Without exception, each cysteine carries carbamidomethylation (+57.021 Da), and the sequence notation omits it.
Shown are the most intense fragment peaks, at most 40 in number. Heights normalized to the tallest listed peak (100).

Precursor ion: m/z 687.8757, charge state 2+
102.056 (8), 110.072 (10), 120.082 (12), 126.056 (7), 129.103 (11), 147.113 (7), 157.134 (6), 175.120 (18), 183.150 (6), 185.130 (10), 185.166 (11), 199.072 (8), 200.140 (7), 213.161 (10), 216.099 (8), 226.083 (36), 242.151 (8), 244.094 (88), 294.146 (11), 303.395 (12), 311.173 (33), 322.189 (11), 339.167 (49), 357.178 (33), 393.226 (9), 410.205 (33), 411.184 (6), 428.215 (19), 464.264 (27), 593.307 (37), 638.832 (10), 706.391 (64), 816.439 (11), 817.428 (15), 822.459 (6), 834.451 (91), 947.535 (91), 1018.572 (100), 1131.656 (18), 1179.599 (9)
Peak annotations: y1 at 175.12 | y2 at 322.19 | y3 at 393.23 | y4 at 464.26 | y5 at 593.31 | y6 at 706.39 | y7 at 834.45 | y8 at 947.54 | y9 at 1018.57 | y10 at 1131.66 | b2 at 244.09 | b3 at 357.18 | b4 at 428.22 | y7-H2O at 816.44 | y7-NH3 at 817.43 | b2-H2O at 226.08 | b3-H2O at 339.17 | b4-H2O at 410.21 | a1 at 102.06 | a2 at 216.10 | int IA-CO at 157.13 | int IA at 185.13 | int LQ at 242.15 | imm. F at 120.08
Potential peptides:
1. ENIALQLEAAFR [99%]
Modified residues: none
Calculated mass: 1373.7303 Da
Mass error: +4.7 ppm
Share of listed intensity explained: 83%
Bond coverage: 10 of 11
Protein: ATP synthase subunit b, mitochondrial (ATPsynB, Q94516)
Observed mass: 1373.737 Da
Order not fixed by the main ion series: E1-N2

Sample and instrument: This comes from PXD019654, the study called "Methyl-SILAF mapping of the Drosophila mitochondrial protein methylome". The sample material stems from Drosophila melanogaster. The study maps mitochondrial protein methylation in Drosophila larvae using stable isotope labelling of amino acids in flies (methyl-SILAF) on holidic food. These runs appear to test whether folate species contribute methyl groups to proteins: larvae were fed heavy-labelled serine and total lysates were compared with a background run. Digest: trypsin. Peptides were fragmented with HCD.